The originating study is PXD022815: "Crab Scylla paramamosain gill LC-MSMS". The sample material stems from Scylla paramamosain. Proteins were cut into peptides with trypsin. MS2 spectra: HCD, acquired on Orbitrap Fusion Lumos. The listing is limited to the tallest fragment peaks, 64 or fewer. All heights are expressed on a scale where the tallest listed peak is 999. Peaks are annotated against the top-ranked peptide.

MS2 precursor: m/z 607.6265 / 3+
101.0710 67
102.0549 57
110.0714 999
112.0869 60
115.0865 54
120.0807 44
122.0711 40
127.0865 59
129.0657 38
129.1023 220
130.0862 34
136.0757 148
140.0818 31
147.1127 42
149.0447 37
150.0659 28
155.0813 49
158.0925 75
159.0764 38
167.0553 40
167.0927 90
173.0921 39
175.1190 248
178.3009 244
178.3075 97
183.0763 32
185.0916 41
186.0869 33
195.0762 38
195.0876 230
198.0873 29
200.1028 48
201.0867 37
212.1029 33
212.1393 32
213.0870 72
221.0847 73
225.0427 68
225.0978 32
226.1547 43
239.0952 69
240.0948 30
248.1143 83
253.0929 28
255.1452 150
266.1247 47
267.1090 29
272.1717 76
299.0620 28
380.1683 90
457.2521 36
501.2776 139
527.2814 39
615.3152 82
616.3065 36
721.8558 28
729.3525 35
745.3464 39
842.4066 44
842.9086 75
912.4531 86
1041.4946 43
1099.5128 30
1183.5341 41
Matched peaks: 175.1190 [y1 +R]; 272.1717 [y2 +P]; 501.2776 [y4 +QT]; 616.3065 [y5 +D]; 745.3464 [y6 +E]; 615.3152 [y10 2+]; 842.4066 [y15 2+]; 195.0876 [b2 +HG]; 266.1247 [b3 +A]; 380.1683 [b4 +N]; 158.0925 [y1-NH3]; 255.1452 [y2-NH3]; 1099.5128 [y9-NH3]; 248.1143 [b3-H2O]; 167.0927 [a2]; 129.0657 [int(GA)]; 185.0916 [int(PD-CO)]; 186.0869 [int(AN)]; 212.1029 [int(NP)]; 213.0870 [int(PD)]; 101.0710 [imm Q]; 102.0549 [imm E]; 110.0714 [imm H]; 112.0869 [imm R-NH3]; 842.9086 [y15 2+ 13C]
Proposed peptide: HGANPDLTNREDQTPR (prob. 99%)
Mods: none
Elemental formula: C73H117N27O28
Calculated monoisotopic mass: 1819.8561 Da
Mass error: +0.8 ppm
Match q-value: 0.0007